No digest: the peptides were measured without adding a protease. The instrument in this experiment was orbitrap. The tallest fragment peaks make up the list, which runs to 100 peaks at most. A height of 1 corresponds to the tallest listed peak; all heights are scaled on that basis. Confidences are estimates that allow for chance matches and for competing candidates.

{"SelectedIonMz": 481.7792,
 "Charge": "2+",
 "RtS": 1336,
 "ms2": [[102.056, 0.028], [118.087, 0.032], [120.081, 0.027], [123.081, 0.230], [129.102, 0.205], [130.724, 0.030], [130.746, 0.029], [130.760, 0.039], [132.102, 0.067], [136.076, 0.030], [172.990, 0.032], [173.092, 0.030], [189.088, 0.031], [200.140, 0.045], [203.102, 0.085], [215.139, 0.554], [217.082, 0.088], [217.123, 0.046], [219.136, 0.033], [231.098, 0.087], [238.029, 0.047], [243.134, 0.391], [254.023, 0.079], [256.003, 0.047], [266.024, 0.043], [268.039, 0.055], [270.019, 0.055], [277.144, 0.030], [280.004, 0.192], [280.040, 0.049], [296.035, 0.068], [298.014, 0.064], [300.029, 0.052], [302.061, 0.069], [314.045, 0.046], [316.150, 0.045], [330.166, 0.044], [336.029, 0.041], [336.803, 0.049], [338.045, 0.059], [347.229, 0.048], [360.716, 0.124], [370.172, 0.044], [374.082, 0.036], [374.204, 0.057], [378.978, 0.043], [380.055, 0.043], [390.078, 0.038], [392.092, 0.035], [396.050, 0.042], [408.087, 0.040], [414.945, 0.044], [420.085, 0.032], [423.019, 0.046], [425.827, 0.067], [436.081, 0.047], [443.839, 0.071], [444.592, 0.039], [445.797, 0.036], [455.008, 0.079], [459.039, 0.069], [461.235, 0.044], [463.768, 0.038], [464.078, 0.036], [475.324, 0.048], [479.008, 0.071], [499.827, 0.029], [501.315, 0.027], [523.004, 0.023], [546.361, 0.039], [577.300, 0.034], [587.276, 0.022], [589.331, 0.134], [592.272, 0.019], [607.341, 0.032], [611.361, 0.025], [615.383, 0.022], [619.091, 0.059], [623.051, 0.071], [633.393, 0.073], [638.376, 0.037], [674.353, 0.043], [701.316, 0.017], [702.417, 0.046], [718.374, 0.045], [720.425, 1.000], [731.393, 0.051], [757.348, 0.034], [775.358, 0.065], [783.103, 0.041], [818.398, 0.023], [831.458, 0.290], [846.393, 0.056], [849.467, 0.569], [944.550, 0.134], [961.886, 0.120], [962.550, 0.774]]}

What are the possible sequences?
LESSAKSKI (99%)

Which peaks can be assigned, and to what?
m/z 132.102: y(1)
m/z 347.229: y(3)
m/z 475.324: y(4)
m/z 546.361: y(5)
m/z 633.393: y(6)
m/z 720.425: y(7)
m/z 360.716: y(7)++
m/z 849.467: y(8)
m/z 243.134: b(2)
m/z 330.166: b(3)
m/z 831.458: b(8)
m/z 615.383: y(6)-H2O
m/z 702.417: y(7)-H2O
m/z 215.139: a(2)
m/z 962.550: prec
m/z 374.204: internal-SSAK
m/z 102.056: imm. E

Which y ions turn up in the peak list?
y1, y3, y4, y5, y6, y7 and y8.

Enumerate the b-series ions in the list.
b2, b3 and b8.

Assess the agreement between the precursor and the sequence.
Taking 481.7795 as the calculated m/z, the error equals -0.6 ppm.